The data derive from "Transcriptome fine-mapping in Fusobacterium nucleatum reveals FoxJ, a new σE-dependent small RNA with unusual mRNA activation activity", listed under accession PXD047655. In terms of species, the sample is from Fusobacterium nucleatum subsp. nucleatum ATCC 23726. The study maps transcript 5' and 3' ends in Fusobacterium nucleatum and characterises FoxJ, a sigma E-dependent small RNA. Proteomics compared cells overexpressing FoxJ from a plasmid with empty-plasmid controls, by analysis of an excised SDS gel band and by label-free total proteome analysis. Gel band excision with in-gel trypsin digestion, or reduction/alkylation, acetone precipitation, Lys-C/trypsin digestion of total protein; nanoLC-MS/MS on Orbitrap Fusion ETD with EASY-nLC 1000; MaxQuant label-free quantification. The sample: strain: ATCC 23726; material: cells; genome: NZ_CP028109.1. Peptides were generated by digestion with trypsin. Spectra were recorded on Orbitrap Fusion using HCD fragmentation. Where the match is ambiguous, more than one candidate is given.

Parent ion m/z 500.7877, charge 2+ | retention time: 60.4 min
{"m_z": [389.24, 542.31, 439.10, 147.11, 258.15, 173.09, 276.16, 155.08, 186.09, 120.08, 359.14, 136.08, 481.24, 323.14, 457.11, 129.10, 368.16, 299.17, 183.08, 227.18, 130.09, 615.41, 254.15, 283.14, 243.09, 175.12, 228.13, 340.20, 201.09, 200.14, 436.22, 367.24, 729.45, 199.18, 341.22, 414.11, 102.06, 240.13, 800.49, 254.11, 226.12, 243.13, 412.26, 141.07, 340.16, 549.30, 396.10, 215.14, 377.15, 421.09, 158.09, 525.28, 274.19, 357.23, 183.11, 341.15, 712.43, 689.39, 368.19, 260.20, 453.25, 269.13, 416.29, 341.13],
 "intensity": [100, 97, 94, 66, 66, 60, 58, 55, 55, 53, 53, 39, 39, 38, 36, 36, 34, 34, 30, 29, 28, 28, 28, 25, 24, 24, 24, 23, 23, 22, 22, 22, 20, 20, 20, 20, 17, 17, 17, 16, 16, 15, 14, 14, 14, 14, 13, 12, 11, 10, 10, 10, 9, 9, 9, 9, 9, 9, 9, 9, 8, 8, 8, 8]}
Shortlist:
#1 EAANIILEK | confident
Modifications: none | Monoisotopic mass: 999.5601 Da | Precursor error: +0.8 ppm | Share of listed intensity explained: 40% | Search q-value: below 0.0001 | Source protein: Electron transfer flavoprotein domain protein (etfB, D5RDU8)
What each peak is: y1 +K at 147.11 | y2 +E at 276.16 | y3 +L at 389.24 | y5 +II at 615.41 | y6 +N at 729.45 | y7 +A at 800.49 | b2 +EA at 201.09 | y1-H2O at 129.10 | y1-NH3 at 130.09 | y2-H2O at 258.15 | y6-NH3 at 712.43 | b2-H2O at 183.08 | b3-H2O at 254.11 | b4-H2O at 368.16 | b5-H2O at 481.24 | a1 at 102.06 | a2 at 173.09 | internal-ANI at 299.17 | internal-NII at 341.22 | internal-ANII at 412.26